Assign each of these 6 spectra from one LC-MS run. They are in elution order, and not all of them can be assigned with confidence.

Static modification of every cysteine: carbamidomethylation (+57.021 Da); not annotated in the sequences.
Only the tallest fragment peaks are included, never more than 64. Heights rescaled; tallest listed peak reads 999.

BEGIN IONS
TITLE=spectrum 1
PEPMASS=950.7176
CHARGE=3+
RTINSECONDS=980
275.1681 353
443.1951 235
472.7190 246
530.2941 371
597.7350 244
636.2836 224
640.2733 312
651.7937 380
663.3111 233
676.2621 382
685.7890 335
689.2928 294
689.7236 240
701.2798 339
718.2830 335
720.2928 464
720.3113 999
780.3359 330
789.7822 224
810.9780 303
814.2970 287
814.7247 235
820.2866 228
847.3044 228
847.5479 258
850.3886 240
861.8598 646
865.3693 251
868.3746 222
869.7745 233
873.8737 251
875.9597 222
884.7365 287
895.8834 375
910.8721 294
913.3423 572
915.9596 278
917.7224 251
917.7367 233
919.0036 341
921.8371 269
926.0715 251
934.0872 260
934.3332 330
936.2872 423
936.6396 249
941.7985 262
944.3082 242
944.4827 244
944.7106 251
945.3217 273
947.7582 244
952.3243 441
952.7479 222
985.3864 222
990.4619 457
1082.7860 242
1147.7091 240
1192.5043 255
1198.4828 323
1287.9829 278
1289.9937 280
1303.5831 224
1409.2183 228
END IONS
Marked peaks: 275.17 y(2), 443.20 b(5), 597.74 b(12)-H2O^2, 701.28 b(7), 861.86 b(17)^2, 917.72 p-H3PO4^3, 944.71 p-NH3^3, 1287.98 b(24)^2, 1289.99 y(23)^2
Proposed peptide: RGGGDEESGEHTQVPADS[+79.9663]PDSQEEQK isolated at M+1
Probability correct: 0.25
Competing matches: RGGGDEESGEHTQVPADSPDS[+79.9663]QEEQK isolated at M+1, 0.15
Precursor neutral mass: 2849.131 Da (M+1 peak)

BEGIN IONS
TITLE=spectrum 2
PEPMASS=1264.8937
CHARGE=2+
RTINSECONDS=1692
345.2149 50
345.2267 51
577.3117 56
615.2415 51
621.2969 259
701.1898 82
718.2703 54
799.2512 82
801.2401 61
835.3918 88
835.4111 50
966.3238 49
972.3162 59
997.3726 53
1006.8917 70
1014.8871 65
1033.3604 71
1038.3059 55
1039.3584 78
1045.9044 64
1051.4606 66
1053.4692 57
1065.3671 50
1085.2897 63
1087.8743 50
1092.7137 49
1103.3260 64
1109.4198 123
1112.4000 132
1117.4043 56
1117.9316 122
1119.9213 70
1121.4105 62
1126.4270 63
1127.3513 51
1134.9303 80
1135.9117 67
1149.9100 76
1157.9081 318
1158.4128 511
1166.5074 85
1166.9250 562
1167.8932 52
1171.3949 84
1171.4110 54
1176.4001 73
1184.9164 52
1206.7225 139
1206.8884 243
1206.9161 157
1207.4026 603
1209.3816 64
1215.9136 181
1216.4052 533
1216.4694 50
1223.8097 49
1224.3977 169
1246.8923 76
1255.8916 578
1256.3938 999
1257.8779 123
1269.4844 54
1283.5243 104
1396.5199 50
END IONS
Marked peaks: 345.23 y(3), 621.30 y(5), 799.25 b(6), 835.39 y(7), 1051.46 y(9), 1127.35 y(18)-NH3^2, 1166.51 y(10), 1215.91 p-H3PO4^2, 1255.89 p-H2O^2, 1256.39 p-NH3^2
Proposed peptide: EEGRCS[+79.9663]S[+79.9663]S[+79.9663]DDDTDVDM[+15.9949]EGLR
Probability correct: 0.40
Precursor neutral mass: 2527.773 Da

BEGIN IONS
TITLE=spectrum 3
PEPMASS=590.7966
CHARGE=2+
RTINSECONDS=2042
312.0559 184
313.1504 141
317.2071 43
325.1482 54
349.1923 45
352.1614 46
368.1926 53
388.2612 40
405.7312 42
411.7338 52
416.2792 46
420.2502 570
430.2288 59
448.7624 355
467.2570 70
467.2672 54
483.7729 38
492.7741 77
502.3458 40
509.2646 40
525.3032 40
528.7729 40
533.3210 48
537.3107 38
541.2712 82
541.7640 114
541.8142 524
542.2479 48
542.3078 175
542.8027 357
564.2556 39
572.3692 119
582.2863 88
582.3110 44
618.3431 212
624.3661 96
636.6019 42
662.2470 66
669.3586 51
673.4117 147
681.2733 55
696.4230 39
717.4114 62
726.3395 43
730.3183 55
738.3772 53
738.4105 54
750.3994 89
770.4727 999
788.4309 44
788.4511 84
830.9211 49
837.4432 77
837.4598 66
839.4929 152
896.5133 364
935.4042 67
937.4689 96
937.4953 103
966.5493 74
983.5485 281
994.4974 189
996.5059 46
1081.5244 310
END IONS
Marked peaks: 312.06 SGS[+79.9663] internal, 313.15 b(4)-H3PO4, 388.26 y(4), 420.25 y(9)-H3PO4^2, 448.76 y(10)-H3PO4^2, 525.30 PTALAA internal, 541.27 y(11)^2, 541.81 p-H3PO4^2, 572.37 y(6), 582.29 p-NH3^2, 662.25 b(7)-H2O, 673.41 y(7), 770.47 y(8), 837.44 b(10)-H3PO4, 839.49 y(9)-H3PO4, 896.51 y(10)-H3PO4, 937.47 y(9), 983.55 y(11)-H3PO4, 994.50 y(10), 1081.52 y(11)
Proposed peptide: VSGS[+79.9663]PTALAAVK
Probability correct: 0.99
Mods: phosphorylation on S4; Elemental formula: C48H86N13O19P; Theoretical neutral mass: 1179.5901 Da; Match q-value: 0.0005; Precursor neutral mass: 1179.579 Da; Order taken from the database: A7-L8, A9-K12

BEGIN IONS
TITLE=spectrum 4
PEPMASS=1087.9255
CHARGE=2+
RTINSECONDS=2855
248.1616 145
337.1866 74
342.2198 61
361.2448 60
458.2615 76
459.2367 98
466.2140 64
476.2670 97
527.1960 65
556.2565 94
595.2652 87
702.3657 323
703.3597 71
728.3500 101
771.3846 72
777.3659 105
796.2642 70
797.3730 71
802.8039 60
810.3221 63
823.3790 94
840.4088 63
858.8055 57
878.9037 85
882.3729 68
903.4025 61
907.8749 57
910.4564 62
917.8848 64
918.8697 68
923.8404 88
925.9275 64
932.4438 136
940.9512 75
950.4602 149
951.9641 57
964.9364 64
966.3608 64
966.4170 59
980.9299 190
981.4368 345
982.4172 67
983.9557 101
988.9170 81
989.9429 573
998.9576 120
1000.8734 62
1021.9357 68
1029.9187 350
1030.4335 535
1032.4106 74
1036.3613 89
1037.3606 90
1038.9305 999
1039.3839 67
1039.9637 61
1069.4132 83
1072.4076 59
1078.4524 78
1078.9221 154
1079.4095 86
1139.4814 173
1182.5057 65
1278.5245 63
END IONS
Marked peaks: 248.16 y(2), 361.24 y(3), 458.26 y(4)-H2O, 459.24 y(4)-NH3, 476.27 y(4), 556.26 PEDLT internal, 702.37 y(6), 728.35 b(6), 771.38 y(7)-H3PO4, 797.37 b(7)-H3PO4, 858.81 b(14)-H3PO4^2, 910.46 b(8)-H3PO4, 917.88 y(15)-H3PO4^2, 1036.36 y(8), 1037.36 y(8) isotope, 1038.93 p-H3PO4^2, 1069.41 y(9)-H3PO4, 1078.92 p-H2O^2, 1079.41 p-NH3^2, 1139.48 b(9), 1182.51 y(10)-H3PO4
Proposed peptide: ELEAERS[+79.9663]LMS[+79.9663]S[+79.9663]PEDLTK
Probability correct: 0.95
Mods: phosphorylation on S7, phosphorylation on S10 and phosphorylation on S11; Elemental formula: C80H138N21O41P3S; Theoretical neutral mass: 2173.8293 Da; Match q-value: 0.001; Precursor neutral mass: 2173.836 Da; Order taken from the database: E1-R6, S7-M9, P12-E13, T16-K17

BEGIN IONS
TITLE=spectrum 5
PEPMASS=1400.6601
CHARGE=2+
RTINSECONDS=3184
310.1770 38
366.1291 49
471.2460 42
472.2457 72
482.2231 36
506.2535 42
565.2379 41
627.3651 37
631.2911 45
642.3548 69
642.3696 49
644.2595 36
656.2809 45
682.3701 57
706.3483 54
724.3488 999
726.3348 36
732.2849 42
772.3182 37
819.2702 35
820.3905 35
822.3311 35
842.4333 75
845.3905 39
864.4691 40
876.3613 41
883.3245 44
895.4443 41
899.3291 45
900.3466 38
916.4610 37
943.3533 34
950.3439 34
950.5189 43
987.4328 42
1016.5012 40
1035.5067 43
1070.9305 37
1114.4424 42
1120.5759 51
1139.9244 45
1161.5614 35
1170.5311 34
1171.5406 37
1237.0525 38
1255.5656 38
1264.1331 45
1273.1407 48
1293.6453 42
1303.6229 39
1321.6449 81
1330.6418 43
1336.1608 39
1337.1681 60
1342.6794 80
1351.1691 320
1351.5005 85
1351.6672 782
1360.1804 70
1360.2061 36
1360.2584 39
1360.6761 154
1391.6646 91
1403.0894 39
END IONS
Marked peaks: 471.25 b(3), 642.35 y(6), 724.35 b(6)-H3PO4, 822.33 b(6), 842.43 y(8), 1170.53 y(11)-NH3, 1171.54 y(11)-NH3 isotope, 1264.13 b(24)-H3PO4^2, 1351.17 p-H3PO4^2, 1351.67 p-H3PO4^2 isotope, 1391.66 p-NH3^2
Proposed peptide: WQRPSS[+79.9663]PPPFLPAASEEAEPAEGLR isolated at M+1
Probability correct: 0.55
Precursor neutral mass: 2799.306 Da (M+1 peak)

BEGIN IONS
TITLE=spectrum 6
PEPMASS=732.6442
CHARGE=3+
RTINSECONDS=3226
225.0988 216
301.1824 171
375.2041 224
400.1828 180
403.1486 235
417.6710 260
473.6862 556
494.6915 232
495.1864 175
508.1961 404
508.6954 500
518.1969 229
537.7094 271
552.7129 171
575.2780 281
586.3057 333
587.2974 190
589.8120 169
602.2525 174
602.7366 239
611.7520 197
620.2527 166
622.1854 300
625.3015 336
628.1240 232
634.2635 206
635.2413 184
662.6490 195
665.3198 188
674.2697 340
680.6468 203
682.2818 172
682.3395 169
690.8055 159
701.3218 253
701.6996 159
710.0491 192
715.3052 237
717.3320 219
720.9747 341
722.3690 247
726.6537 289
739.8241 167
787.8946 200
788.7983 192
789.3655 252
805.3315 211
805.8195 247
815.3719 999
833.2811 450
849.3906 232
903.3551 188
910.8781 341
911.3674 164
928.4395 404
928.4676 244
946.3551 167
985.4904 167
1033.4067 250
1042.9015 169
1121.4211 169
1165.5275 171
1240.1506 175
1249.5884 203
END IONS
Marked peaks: 225.10 b(2), 375.20 y(3), 473.69 b(8)^2, 508.20 b(9)-H2O^2, 508.70 b(9)-NH3^2, 586.31 y(5), 622.19 b(5), 625.30 y(11)^2, 634.26 b(11)^2, 682.28 b(12)-NH3^2, 690.81 b(12)^2, 701.32 y(6), 726.65 p-NH3^3, 805.33 b(14)^2, 815.37 y(7), 833.28 b(7), 910.88 b(16)^2, 928.47 y(8), 946.36 b(8), 1033.41 b(9), 1249.59 y(11)
Proposed peptide: SHS[+79.9663]TEPNLSSFLNDPNPMK isolated at M+1
Probability correct: 0.55
Competing matches: SHST[+79.9663]EPNLSSFLNDPNPMK isolated at M+1, 0.20; S[+79.9663]HSTEPNLSSFLNDPNPMK isolated at M+1, 0.05
Precursor neutral mass: 2194.911 Da (M+1 peak)

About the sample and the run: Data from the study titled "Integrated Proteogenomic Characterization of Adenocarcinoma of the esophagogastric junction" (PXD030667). Species of origin: Homo sapiens. The digestion used trypsin. These spectra were measured on autoflex.